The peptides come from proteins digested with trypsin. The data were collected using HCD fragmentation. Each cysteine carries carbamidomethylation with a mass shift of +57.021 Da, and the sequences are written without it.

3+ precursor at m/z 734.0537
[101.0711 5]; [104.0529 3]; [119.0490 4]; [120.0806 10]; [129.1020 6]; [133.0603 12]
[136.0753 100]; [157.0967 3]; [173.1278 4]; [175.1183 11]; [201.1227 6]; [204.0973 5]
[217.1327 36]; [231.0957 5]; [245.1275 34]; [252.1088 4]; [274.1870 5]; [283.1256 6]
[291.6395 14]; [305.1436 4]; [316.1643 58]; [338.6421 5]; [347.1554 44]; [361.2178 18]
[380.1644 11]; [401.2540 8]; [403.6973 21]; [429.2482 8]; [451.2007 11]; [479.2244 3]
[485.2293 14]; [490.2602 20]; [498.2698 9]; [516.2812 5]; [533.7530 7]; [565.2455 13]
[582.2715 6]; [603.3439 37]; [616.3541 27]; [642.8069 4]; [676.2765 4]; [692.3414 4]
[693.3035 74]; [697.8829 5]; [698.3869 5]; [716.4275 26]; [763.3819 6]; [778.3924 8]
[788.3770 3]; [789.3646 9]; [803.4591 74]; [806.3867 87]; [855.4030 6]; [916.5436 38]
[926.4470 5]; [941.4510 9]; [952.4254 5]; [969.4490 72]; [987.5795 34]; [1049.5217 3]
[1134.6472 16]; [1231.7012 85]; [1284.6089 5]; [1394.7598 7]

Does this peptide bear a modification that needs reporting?
Modified: yes (carbamylation on the N-terminus).

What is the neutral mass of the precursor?
Subtract 1.00728 from the m/z and multiply the result by 3: 2199.139 Da.

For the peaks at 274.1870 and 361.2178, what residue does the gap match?
The interval measures 87.0308 and matches serine (S), residue mass 87.0320.

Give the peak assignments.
{"y1 +R": 175.12, "y2 +V": 274.19, "y3 +S": 361.22, "y4 +E": 490.26, "y5 +I": 603.34, "y6 +L": 716.43, "y7 +S": 803.46, "y8 +I": 916.54, "y9 +A": 987.58, "y10 +F": 1134.65, "y11 +P": 1231.70, "y11^2": 616.35, "y12 +Y": 1394.76, "y12^2": 697.88, "b2 +(+43.01)-AH": 252.11, "b3 +Q": 380.16, "b4 +A": 451.20, "b5 +N": 565.25, "b5^2": 283.13, "b6 +Q": 693.30, "b6^2": 347.16, "b7 +L": 806.39, "b7^2": 403.70, "b8 +Y": 969.45, "b8^2": 485.23, "b9^2 +P": 533.75, "b11 +FA": 1284.61, "b11^2": 642.81, "b6-NH3": 676.28, "b6-NH3^2": 338.64, "b7-H2O": 788.38, "b7-NH3": 789.36, "b8-NH3": 952.43, "a7": 778.39, "a8": 941.45, "IS-CO internal": 173.13, "IS internal": 201.12, "PF-CO internal": 217.13, "PF internal": 245.13, "PFA internal": 316.16, "PFAI internal": 429.25, "YPFA internal": 479.22, "PFAIS internal": 516.28, "Imm-Q": 101.07, "Imm-F": 120.08, "Imm-Y": 136.08, "y12^2 M+1": 698.39}

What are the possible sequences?
(+43.01)-AHQANQLYPFAISLIESVR 99%